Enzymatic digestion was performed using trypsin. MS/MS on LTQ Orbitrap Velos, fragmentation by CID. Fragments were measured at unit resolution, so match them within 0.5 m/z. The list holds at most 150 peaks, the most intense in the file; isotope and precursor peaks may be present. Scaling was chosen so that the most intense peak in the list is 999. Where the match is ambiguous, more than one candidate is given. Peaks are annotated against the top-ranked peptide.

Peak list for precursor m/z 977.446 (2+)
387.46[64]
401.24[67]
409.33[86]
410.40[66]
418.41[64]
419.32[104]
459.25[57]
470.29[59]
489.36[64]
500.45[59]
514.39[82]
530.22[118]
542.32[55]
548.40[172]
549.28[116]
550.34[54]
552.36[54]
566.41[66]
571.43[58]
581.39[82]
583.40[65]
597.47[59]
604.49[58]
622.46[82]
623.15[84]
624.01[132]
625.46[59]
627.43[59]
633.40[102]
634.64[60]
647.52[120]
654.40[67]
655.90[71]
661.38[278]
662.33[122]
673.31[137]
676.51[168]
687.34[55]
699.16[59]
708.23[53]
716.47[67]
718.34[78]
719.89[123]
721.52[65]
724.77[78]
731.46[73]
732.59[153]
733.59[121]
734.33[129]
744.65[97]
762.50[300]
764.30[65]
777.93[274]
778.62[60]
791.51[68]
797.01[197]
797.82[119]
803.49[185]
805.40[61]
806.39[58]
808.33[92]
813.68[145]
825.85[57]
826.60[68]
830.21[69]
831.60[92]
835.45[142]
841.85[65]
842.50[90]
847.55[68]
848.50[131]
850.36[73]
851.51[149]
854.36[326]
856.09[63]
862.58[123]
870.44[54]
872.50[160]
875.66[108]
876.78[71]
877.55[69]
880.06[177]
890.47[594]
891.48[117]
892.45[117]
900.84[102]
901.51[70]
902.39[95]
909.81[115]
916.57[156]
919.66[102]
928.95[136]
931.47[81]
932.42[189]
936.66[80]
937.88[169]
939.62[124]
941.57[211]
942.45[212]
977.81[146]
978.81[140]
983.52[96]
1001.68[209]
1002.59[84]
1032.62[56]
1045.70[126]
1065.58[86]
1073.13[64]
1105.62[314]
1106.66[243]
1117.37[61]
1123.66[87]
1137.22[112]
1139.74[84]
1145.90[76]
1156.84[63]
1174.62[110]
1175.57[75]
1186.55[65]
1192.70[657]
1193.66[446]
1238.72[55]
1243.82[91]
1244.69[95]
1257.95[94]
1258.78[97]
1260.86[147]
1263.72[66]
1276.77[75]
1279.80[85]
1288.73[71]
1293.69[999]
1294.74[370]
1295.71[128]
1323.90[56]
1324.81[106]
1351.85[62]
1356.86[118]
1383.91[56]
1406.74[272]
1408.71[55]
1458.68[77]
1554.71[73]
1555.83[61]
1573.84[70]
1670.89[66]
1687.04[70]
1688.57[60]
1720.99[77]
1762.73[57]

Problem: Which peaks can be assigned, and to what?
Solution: 401.24 -> b4+ | 418.41 -> y4+ | 548.40 -> b5+ | 633.40 -> a6+ | 647.52 -> y12++ | 661.38 -> y5+ or b6+ | 762.50 -> b7+ | 803.49 -> y7+ | 862.58 -> y16++ | 872.50 -> y8-H2O+ | 890.47 -> y8+ | 891.48 -> y8+ M+1 | 936.66 -> b9+ | 1105.62 -> y10+ | 1106.66 -> y10+ M+1 | 1123.66 -> a11+ | 1174.62 -> y11-H2O+ | 1192.70 -> y11+ | 1193.66 -> y11+ M+1 | 1293.69 -> y12+ | 1294.74 -> y12+ M+1 | 1406.74 -> y13+ | 1720.99 -> b16+

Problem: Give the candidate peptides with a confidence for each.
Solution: DDLGFITSSQSAAY(ph)AISK (95%)